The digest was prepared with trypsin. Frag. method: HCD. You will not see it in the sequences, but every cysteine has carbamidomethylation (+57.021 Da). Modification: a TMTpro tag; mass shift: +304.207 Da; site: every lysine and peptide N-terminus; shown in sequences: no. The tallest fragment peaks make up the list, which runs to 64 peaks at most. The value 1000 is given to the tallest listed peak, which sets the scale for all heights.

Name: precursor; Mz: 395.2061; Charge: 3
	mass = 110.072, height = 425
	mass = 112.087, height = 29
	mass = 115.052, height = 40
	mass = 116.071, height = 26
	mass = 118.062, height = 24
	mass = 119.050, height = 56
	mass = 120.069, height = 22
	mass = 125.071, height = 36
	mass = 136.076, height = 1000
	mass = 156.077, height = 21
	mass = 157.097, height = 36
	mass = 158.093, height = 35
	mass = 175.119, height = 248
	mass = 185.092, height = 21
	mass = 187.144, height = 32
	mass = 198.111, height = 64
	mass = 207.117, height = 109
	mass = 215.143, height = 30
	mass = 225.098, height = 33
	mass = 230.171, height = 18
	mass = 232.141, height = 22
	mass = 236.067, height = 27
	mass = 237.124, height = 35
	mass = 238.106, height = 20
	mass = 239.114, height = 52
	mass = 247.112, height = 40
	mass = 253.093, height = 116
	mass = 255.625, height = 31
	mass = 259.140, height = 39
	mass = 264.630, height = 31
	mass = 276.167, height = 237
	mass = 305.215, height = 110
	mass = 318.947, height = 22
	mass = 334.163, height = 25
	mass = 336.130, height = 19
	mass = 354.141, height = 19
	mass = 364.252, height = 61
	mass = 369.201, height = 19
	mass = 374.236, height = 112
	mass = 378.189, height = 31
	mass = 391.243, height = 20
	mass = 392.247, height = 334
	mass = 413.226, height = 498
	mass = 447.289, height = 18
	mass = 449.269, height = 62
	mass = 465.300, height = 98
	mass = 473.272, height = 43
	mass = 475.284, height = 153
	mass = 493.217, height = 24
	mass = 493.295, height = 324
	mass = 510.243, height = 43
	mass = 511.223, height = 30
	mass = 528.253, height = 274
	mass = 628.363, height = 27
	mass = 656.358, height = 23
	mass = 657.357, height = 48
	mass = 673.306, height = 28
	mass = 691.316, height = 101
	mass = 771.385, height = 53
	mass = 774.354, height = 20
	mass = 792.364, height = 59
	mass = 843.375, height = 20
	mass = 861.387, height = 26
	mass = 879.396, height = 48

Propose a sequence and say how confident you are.
STYDHTR
Reliability: high, 99%
Could also be: none

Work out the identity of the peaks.
136.076,imm Y
413.226,y(3)
110.072,imm H
392.247,b(1)
493.295,b(2)
528.253,y(4)
175.119,y(1)
276.167,y(2)
475.284,b(2)-H2O
253.093,internal-DH
305.215,intact tag
207.117,y(3)^2
691.316,y(5)
465.300,a(2)
198.111,y(3)-H2O^2
364.252,a(1)
792.364,y(6)
771.385,b(4)
239.114,internal-HT
510.243,y(4)-H2O
259.140,y(2)-NH3
158.093,y(1)-NH3
225.098,internal-DH-CO
255.625,y(4)-H2O^2
264.630,y(4)^2
511.223,y(4)-NH3
112.087,imm R-NH3
673.306,y(5)-H2O
628.363,a(3)
656.358,b(3)
774.354,y(6)-H2O
354.141,internal-DHT
336.130,internal-DHT-H2O